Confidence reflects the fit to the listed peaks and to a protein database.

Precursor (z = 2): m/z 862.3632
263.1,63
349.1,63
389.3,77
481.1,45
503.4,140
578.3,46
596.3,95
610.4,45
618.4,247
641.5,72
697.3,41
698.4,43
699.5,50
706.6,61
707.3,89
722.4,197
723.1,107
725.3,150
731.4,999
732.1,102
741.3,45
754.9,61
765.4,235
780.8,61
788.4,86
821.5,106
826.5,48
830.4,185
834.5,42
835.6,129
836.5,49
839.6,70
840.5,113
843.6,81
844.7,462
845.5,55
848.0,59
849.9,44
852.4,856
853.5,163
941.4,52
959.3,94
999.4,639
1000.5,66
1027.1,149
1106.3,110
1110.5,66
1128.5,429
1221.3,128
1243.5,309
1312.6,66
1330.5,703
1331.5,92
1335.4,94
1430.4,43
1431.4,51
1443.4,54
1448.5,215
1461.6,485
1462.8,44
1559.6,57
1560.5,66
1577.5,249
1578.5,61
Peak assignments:
y3 389.3
y4 503.4
y5 618.4
y6 765.4
y7 852.4
y8 999.4
y9 1128.5
y10 1243.5
y11 1330.5
y12 1461.6
y12 2+ 731.4
y13 2+ 780.8
b2 263.1
b4 481.1
b5 596.3
b6 725.3
b8 959.3
b9 1106.3
b10 1221.3
b11 1335.4
b12 1448.5
b13 1577.5
y7-H2O 834.5
y9-H2O 1110.5
y11-H2O 1312.6
y12-H2O 2+ 722.4
b5-H2O 578.3
b6-H2O 707.3
b8-H2O 941.4
b12-H2O 1430.4
b12-NH3 1431.4
b13-H2O 1559.6
a6 697.3
y8 M+1 1000.5
y11 M+1 1331.5
y12 M+1 1462.8
b13 M+1 1578.5
Peptide: YVMSDEFSM[Oxidation]DNLEK (prob. 0.99)
Modifications: oxidation on M9
Calculated mass: 1722.7117 Da
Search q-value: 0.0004

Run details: The sample analysed here came from Magallana gigas. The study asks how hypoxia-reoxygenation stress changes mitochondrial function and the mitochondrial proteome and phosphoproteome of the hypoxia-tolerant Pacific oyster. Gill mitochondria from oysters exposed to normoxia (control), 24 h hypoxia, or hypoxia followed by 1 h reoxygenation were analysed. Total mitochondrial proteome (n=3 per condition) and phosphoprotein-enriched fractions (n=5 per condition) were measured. Conditions of this sample: material: gill mitochondria. Peptides were generated by digestion with trypsin. Peptides were fragmented with CID. The fragment scans are low resolution (about ±0.5 m/z).